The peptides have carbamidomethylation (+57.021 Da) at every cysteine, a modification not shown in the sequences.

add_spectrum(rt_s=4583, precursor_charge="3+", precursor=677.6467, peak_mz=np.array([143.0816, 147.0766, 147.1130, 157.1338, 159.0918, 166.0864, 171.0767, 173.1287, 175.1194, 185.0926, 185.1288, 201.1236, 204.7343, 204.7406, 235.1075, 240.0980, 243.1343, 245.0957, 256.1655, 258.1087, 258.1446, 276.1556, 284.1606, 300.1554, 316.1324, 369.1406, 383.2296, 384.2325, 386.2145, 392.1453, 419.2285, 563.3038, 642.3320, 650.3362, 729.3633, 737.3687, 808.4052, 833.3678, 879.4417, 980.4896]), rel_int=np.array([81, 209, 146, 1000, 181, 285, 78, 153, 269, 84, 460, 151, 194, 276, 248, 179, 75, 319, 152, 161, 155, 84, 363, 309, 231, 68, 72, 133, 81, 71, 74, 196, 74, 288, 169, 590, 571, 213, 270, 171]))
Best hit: ALDFEQEMSTAASSSSLEK [very strong]
Mods: none
Molecular formula: C84H135N21O35S
Theoretical neutral mass: 2029.9150 Da
Precursor error: +1.6 ppm
Share of listed intensity explained: 60%
Backbone bonds with an ion: 11 of 18
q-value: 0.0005
Measured neutral mass: 2029.918 Da
Stretches of unproven order: A1-L2, F4-E7, M8-S9, S15-L17
Fragment matches: 143.0816 (internal-AA), 147.1130 (y1), 157.1338 (a2), 173.1287 (internal-SL-CO), 185.1288 (b2), 201.1236 (internal-SL), 240.0980 (internal-EQ-H2O), 243.1343 (internal-LE), 258.1087 (internal-EQ), 258.1446 (y2-H2O), 276.1556 (y2), 300.1554 (b3), 392.1453 (internal-DFE), 563.3038 (y5), 650.3362 (y6), 737.3687 (y7), 808.4052 (y8), 833.3678 (b7), 879.4417 (y9), 980.4896 (y10)

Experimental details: Digestion of the proteins employed trypsin. Recorded on Q Exactive.